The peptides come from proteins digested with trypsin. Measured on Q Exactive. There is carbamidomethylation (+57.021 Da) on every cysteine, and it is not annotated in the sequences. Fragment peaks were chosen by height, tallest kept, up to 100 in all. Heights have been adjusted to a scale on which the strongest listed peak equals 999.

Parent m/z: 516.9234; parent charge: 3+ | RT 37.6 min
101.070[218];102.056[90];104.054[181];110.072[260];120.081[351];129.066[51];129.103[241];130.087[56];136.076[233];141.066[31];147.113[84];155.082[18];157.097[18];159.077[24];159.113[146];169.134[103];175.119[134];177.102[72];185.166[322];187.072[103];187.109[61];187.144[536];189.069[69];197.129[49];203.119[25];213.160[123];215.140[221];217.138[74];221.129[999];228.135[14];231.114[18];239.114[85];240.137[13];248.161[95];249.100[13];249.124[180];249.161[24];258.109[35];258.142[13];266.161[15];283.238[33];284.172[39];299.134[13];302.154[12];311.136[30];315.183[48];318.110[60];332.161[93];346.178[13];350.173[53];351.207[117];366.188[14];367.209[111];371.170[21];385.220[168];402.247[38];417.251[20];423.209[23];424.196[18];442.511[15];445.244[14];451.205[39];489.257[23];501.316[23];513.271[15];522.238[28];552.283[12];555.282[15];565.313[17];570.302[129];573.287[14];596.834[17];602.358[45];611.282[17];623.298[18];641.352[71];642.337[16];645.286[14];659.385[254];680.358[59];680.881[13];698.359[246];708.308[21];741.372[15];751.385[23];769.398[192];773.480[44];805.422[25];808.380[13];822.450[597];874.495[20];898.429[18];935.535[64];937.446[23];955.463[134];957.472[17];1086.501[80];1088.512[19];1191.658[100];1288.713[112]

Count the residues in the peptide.
15 amino acid residues.

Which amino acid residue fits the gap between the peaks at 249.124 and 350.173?
The spacing comes out at 101.049. That corresponds to threonine (T), residue mass 101.048.

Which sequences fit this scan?
TFTLMGEAGAGQHTK
Probability correct: 0.99
Competing matches: none

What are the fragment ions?
immonium Q = 101.070; immonium E = 102.056; immonium M = 104.054; immonium H = 110.072; immonium F = 120.081; internal AG = 129.066; y1-H2O = 129.103; y1-NH3 = 130.087; y1 = 147.113; internal GE-CO = 159.077; internal GE = 187.072; internal TL-CO = 187.144; internal MG = 189.069; internal TL-H2O = 197.129; internal TL = 215.140; a2 = 221.129; b2-H2O = 231.114; internal HT = 239.114; y2 = 248.161; b2 = 249.124; internal GEA = 258.109; internal LMG = 302.154; internal MGE = 318.110; b3-H2O = 332.161; internal TLM = 346.178; b3 = 350.173; y3-H2O = 367.209; y3 = 385.220; internal GQHT = 424.196; b4-H2O = 445.244; y5 = 570.302; y7 = 698.359; y8-H2O = 751.385; y8 = 769.398; y10-H2O = 937.446; y10 = 955.463; y11 = 1086.501
Probably co-isolated: VLYGTVQVR/2 at m/z 517.81, with y1 = 175.119; b2 = 213.160; y3 = 402.247; y4 = 501.316; y6 = 659.385; y7 = 822.450; y8 = 935.535